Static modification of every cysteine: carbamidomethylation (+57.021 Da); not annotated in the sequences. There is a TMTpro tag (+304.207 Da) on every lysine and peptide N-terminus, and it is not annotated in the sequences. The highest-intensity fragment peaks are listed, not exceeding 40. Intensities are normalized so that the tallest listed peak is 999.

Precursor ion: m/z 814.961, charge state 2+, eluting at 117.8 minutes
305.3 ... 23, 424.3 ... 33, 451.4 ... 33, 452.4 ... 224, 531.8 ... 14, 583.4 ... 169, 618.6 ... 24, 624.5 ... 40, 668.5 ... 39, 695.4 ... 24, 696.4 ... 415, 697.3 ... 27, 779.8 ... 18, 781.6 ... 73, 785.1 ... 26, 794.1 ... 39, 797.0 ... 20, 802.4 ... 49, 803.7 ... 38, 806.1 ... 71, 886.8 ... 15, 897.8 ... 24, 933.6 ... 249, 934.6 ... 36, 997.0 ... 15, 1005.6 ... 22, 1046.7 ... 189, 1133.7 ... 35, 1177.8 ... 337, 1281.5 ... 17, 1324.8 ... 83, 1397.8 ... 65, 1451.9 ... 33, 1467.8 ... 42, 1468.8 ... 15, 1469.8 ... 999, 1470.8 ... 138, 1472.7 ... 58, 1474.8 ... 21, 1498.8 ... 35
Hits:
#1 FMILPVGASSFR | 0.85
PTMs: only the fixed ones
Molecular formula: C70[13C]7H122N16[15N]2O18S
Monoisotopic mass: 1627.9081 Da
Cleavages seen: 5 of 11
Order taken from the database: L4-V6, G7-A8, S9-R12
Fragment assignments:
305.3 → y2-NH3
424.3 → a1
452.4 → b1
583.4 → b2
624.5 → y6
668.5 → a3
696.4 → b3
697.3 → b3 M+1
781.6 → a4
802.4 → y8-H2O
806.1 → parent-H2O^2+
933.6 → y9
934.6 → y9 M+1
1005.6 → b6
1046.7 → y10
1133.7 → b8
1177.8 → y11

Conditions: The sample comes from Mus musculus. The enzyme used for digestion was trypsin. Mass spectrometer: Orbitrap Eclipse. Fragmentation method: CID. Fragment m/z values are accurate only to about 0.5.